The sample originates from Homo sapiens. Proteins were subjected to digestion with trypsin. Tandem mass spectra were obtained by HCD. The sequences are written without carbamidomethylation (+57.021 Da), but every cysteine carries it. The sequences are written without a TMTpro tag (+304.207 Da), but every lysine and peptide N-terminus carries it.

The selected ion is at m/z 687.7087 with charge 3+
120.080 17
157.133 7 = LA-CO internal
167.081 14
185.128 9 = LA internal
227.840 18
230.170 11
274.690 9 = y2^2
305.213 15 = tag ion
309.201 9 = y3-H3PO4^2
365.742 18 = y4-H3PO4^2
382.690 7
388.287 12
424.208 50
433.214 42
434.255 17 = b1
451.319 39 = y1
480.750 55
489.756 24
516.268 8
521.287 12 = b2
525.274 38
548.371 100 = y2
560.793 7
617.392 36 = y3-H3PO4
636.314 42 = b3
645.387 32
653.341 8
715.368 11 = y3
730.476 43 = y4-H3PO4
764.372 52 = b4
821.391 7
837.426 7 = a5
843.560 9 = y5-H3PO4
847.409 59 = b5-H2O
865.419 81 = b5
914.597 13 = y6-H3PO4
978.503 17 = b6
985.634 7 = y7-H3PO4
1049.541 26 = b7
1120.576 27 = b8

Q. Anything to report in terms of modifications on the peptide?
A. Yes (phosphorylation on S11).

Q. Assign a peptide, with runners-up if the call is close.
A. ESDQTLAALLS(+79.97)PK - almost certain, 99%

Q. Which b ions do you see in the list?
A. b1, b2, b3, b4, b5, b6, b7 and b8.

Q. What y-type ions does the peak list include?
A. y1, y2 and y3.

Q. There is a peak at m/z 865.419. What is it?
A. The annotation at m/z 865.419 is b5, which stands for the first 5 residues (ESDQT), charge 1+.